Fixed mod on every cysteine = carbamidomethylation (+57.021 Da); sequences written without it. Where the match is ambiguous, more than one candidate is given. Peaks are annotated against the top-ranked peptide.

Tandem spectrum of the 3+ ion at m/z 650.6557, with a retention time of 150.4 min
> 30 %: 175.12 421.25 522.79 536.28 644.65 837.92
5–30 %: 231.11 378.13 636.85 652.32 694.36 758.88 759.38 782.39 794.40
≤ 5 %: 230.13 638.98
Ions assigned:
m/z 644.65: precursor-H2O+++
m/z 837.92: b14++
m/z 522.79: y8++
m/z 794.40: y13++
m/z 759.38: y12++ M+1
m/z 758.88: y12++
m/z 694.36: y11++
m/z 636.85: y10++
Call: QFSAEDLDERVRDLEK
Posterior probability: 0.90
PTMs: none | Elemental formula: C82H132N24O31 | Precursor mass error: -1.9 ppm | Bonds covered: 6 of 15 | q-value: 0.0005 | Taxon: Pseudomonas putida

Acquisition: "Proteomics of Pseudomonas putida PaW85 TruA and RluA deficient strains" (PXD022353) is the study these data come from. Sample origin: Pseudomonas putida KT2440. Sample conditions: strain: PaW85 (KT2440 isogenic); material: whole cells; genotype: wild type; medium: M9 glucose + casamino acids; time: mid-log phase. Digested with trypsin. Instrument = LTQ Orbitrap XL.